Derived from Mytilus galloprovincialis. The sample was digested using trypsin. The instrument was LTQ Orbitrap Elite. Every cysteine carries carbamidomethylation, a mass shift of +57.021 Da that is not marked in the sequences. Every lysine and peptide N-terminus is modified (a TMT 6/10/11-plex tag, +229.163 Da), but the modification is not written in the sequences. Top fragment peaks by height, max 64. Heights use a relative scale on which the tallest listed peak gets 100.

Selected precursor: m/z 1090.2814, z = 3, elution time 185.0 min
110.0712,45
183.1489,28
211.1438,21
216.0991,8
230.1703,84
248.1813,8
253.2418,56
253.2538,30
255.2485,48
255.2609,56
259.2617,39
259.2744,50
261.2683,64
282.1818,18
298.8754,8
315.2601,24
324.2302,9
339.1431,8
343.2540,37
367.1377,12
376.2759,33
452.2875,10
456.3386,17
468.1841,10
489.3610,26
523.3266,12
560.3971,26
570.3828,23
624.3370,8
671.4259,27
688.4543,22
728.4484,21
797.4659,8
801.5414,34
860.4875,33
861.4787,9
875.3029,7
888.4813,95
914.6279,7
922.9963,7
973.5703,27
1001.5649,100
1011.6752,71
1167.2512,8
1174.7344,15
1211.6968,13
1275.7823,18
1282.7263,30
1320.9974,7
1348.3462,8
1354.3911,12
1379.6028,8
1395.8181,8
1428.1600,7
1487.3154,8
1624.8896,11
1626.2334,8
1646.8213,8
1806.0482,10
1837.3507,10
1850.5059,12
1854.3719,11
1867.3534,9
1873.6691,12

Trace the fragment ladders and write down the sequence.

The precursor, m/z 1090.2814 with charge state 3+, has neutral mass 3267.822 Da.

Here is the y series, read from the C-terminus and starting from water plus a proton (19.018):
y1 376.2759: +357.2581 = K(+229.16)
y2 489.3610: +113.0851 = L/I
y3 560.3971: +71.0361 = A
y4 688.4543: +128.0572 = Q
y5 801.5414: +113.0871 = L/I
y6 914.6279: +113.0865 = L/I
y7 1011.6752: +97.0473 = P
y8 1174.7344: +163.0592 = Y
y9 1275.7823: +101.0479 = T
From the last y ion to the whole peptide (MH+): 1993.05 = a gap of unknown composition

Starting from a proton (1.007), the b series reads from the N-terminus:
b1 343.2540: +342.2467 = L/I with the terminal +229.16
b2 456.3386: +113.0846 = L/I
b3 570.3828: +114.0442 = N
b4 671.4259: +101.0431 = T
b5 728.4484: +57.0225 = G
b6 888.4813: +160.0329 = C(+57.02)
b7 1001.5649: +113.0836 = L/I
b9 1211.6968: +210.1319 = a gap that fits L/I + P (order open)
b10 1282.7263: +71.0295 = A
b11 1395.8181: +113.0918 = L/I
b(n) 1624.8896: +229.0715 = a gap that fits D + N (order open)

Across the two ladders, b 1624.8896 to the complement of y 1275.7823: 369.17 = a gap of unknown composition

Putting the steps together: LLNTGCL[210.1319 Da]AL[229.0715 Da][369.17 Da]TYPLLQALK. This is not a full sequence. Leu and Ile weigh the same, so both are written L.

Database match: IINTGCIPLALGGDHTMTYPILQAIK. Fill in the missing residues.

210.1319 Da is PL, whose residues add up to 210.137.
229.0715 Da is GGD, whose residues add up to 229.070.
369.17 Da is HTM, whose residues add up to 369.147.
Whole peptide: calculated 3267.813 Da, measured 3267.822.

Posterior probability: 99%
Peak labels: b7 at 1001.5649, b6 at 888.4813, tag ion at 230.1703, y7 at 1011.6752, H immonium at 110.0712, b1 at 343.2540, y5 at 801.5414, y1 at 376.2759, a6 at 860.4875, b10 at 1282.7263, IP-CO internal at 183.1489, a7 at 973.5703, b4 at 671.4259, y2 at 489.3610, y3 at 560.3971, a1 at 315.2601, b3 at 570.3828, y4 at 688.4543, b5 at 728.4484, IP internal at 211.1438, y9 at 1275.7823, PLA internal at 282.1818, b2 at 456.3386, y8 at 1174.7344, b9 at 1211.6968, GGDH internal at 367.1377, PILQA internal at 523.3266, b14 at 1624.8896, PILQ internal at 452.2875, IPL internal at 324.2302, NT internal at 216.0991, b11 at 1395.8181, b16-H2O++ at 922.9963, y6 at 914.6279